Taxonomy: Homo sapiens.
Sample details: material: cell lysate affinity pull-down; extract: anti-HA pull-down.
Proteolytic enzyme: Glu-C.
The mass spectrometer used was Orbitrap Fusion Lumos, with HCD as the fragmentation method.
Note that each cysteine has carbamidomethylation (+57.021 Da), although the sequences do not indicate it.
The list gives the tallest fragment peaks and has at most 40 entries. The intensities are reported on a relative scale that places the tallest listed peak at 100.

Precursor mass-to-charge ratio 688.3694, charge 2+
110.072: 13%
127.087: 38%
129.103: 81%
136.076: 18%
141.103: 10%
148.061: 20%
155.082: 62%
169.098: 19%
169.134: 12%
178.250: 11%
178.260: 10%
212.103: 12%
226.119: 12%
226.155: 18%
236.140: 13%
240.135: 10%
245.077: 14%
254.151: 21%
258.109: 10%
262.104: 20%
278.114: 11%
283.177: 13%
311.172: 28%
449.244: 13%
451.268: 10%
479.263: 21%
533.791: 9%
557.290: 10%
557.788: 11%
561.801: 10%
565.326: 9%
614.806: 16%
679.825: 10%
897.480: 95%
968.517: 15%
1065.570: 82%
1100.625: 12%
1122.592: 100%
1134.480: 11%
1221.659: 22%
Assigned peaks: 148.061: y1 | 557.290: y5 | 897.480: y8 | 449.244: y8(2+) | 968.517: y9 | 1065.570: y10 | 1122.592: y11 | 561.801: y11(2+) | 1221.659: y12 | 155.082: b2 | 254.151: b3 | 311.172: b4 | 479.263: b6 | 1100.625: b12 | 258.109: y2-H2O | 236.140: b3-H2O | 127.087: a2 | 226.155: a3 | 283.177: a4 | 451.268: a6 | 141.103: internal PA-CO | 169.098: internal PA | 226.119: internal GPA
Candidates:
- GPVGPAPSRPALQE (99%)
Theoretical neutral mass: 1374.7256 Da; Precursor error: -1.0 ppm; Explained intensity: 70%; Protein: ATP-dependent RNA helicase DDX54 (DDX54, Q8TDD1)